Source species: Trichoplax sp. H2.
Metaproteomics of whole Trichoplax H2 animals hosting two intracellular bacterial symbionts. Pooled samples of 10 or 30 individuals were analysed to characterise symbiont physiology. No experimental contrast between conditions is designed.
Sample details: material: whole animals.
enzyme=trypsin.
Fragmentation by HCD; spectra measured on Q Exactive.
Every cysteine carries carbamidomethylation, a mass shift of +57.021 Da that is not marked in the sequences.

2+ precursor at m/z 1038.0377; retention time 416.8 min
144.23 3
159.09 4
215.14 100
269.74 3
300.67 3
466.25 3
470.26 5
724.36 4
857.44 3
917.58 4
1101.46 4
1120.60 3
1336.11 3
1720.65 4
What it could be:
1. QIIDIQYGIIDSDWSIPV (confidence 60%)
2. none of these (confidence 40%)
Measured neutral mass: 2074.061 Da
Assigned peaks: 159.09 (W immonium), 215.14 (y2), 470.26 (b4), 857.44 (b7-NH3)